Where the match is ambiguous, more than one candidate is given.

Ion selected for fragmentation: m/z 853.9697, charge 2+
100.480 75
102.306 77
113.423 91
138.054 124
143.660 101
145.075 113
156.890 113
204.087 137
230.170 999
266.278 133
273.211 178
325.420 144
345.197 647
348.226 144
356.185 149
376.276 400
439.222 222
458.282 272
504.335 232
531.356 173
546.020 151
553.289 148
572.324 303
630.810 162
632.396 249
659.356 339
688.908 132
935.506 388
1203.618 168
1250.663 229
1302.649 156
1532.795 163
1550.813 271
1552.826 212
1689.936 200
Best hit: [+229.1629]-DLNSLSSEQQK[+229.1629]
Chance of being right: 99%
PTMs: a TMT 6/10/11-plex tag on the N-terminus and a TMT 6/10/11-plex tag on K11; Theoretical neutral mass: 1705.9252 Da; Error: -0.2 ppm; Backbone bonds with an ion: 8 of 10; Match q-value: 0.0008; Protein: Lysophospholipid acyltransferase 5 (LPCAT3, A0A8C0P0P7); Protein's organism: Canis lupus; Order taken from the database: S6-E8
Fragment assignments:
376.276	y1
504.335	y2
632.396	y3
935.506	y6
345.197	b1
458.282	b2
572.324	b3
659.356	b4
230.170	intact tag

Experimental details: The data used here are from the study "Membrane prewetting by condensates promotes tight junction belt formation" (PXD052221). Sampled organism(s): Canis lupus familiaris. The protease used was trypsin. Instrument for these spectra: Orbitrap Fusion Lumos.